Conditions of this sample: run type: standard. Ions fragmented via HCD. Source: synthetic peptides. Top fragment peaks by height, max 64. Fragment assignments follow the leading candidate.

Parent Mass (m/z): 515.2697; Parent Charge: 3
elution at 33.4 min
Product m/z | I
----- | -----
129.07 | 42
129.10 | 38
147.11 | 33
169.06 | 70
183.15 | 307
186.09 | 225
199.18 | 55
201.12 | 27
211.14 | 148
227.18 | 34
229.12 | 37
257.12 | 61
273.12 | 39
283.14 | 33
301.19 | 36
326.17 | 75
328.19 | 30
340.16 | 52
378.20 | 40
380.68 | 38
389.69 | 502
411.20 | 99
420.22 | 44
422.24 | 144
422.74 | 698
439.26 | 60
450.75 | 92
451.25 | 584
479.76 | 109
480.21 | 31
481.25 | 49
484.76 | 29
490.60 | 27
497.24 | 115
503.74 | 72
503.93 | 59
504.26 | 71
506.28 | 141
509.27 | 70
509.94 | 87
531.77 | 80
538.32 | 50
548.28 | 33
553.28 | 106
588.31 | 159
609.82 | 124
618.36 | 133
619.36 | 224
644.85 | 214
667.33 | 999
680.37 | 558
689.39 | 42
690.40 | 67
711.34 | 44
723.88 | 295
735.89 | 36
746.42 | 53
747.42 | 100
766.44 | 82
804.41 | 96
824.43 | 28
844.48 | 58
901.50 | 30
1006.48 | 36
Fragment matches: 129.10 = y1-H2O | 147.11 = y1 | 183.15 = a2 | 211.14 = b2 | 326.17 = b3 | 328.19 = internal-DLV | 378.20 = y4 | 380.68 = y7-H2O++ | 389.69 = y7++ | 439.26 = b4 | 503.74 = y9++ | 509.27 = parent-H2O+++ | 538.32 = b5 | 553.28 = y10++ | 609.82 = y11++ | 667.33 = y12++ | 723.88 = y13++ | 766.44 = b7 | 1006.48 = y9
Proposed sequence: PIDLVIDERDGSSK
Est. probability: 99%
Mods: none
Calculated mass: 1542.7890 Da
Precursor error: -1.1 ppm
Cleavages seen: 8 of 13
Precursor neutral mass: 1542.787 Da